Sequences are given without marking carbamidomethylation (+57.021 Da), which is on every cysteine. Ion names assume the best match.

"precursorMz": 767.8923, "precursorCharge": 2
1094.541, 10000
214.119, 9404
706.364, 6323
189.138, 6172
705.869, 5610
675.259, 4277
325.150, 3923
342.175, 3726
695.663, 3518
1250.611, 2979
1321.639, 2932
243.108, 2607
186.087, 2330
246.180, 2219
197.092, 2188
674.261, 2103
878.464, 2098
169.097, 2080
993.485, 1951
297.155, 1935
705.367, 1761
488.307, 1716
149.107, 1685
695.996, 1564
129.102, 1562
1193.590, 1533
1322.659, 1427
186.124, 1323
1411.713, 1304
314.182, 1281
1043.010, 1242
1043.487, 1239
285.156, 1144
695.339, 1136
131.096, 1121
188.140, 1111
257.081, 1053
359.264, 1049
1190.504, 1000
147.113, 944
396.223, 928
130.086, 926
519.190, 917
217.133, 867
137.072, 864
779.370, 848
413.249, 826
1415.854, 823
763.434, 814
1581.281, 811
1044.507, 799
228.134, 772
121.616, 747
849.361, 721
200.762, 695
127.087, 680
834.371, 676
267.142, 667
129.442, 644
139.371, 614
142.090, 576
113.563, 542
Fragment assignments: y1-H2O (129.102), y1-NH3 (130.086), y1 (147.113), int(NA) (186.087), a2 (186.124), b2-NH3 (197.092), b2 (214.119), int(AGV) (228.134), int(NAG) (243.108), y2 (246.180), b3-H2O (267.142), b3 (285.156), a4 (314.182), b4-NH3 (325.150), b4 (342.175), y3 (359.264), y4 (488.307), y6 (763.434), y7 (878.464), y8 (993.485), y9 (1094.541), y10 (1193.590), y11 (1250.611), y12 (1321.639)
Best hit: VNAGVTDDQFEIVK (confidence 99%)
Modifications: none
Precursor error: +1.7 ppm
Bond coverage: 11 of 13
Measured neutral mass: 1533.770 Da
Peptide ends: one end was not made by the enzyme

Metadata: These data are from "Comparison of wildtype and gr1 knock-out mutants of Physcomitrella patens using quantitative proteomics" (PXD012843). Origin (species): Physcomitrium patens. The sample: material: protonema; treatment: low light; mixed genotypes: wild type background (plastid roGFP2 sensor line) and gr1 knockout. For digestion, trypsin was used. Instrument and fragmentation method: Q Exactive, HCD.